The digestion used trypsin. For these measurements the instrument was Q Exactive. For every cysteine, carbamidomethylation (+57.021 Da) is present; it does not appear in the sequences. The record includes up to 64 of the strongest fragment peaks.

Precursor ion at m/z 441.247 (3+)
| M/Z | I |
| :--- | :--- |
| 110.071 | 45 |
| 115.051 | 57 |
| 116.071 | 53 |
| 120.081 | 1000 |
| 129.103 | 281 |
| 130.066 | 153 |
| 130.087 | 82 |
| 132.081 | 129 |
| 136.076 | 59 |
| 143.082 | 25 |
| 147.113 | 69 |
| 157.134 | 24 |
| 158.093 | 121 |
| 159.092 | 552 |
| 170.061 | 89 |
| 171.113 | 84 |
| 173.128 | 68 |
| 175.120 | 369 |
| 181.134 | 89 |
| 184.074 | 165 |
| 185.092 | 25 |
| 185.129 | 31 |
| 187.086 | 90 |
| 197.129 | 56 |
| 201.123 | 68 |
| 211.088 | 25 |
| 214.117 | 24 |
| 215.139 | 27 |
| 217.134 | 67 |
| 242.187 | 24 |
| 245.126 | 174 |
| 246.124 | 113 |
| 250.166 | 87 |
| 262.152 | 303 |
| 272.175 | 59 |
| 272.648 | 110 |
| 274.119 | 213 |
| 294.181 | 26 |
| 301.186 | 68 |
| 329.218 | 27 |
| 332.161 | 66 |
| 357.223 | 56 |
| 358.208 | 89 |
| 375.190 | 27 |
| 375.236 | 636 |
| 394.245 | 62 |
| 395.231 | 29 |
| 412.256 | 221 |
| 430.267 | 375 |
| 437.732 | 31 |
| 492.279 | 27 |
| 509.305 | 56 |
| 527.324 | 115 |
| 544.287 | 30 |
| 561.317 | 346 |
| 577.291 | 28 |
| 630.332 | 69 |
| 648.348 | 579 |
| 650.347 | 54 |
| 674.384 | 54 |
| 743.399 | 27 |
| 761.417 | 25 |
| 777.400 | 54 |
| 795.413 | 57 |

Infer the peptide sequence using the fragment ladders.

Precursor m/z 441.247 at 3+ works out to 1320.719 Da neutral mass.

From the C-terminus, the y series, with water plus one proton (19.018) as its origin:
y1 175.120: +156.102 = R
y2 262.152: +87.032 = S
y3 375.236: +113.084 = L/I
y4 561.317: +186.081 = W
y5 648.348: +87.031 = S
y6 795.413: +147.065 = F
Interval from the last y ion to the full peptide (MH+): 526.31 = a gap (residues unknown)

b series, read from the N-terminus, beginning at a proton (1.007):
b2 242.187: +241.180 = a gap, perhaps K + L/I
b4 430.267: +188.080 = a gap, perhaps G + M, or S + T
b5 527.324: +97.057 = P
b6 674.384: +147.060 = F
b7 761.417: +87.033 = S

Reading, N- to C-terminus: <241.180><188.080>PFSWLSR (unresolved stretches are given as masses). L = Leu or Ile.

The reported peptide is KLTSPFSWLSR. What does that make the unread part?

Gap 241.180 -> KL (241.179)
Gap 188.080 -> TS (188.080)
The whole peptide comes to 1320.719 Da, against 1320.719 measured.

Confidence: secure
Fragment annotation:
120.081 immonium F
158.093 y1-17
159.092 immonium W
173.128 int LS-28
175.120 y1
185.092 int SP
197.129 int LT-18
201.123 int LS
215.139 int LT
242.187 b2
245.126 y2-17
246.124 int SW-28
262.152 y2
272.648 y4-17^2
274.119 int SW
332.161 int SPF
357.223 y3-18
358.208 y3-17
375.236 y3
412.256 b4-18
430.267 b4
437.732 y7-18^2
509.305 b5-18
527.324 b5
544.287 y4-17
561.317 y4
630.332 y5-18
648.348 y5
674.384 b6
761.417 b7
777.400 y6-18
795.413 y6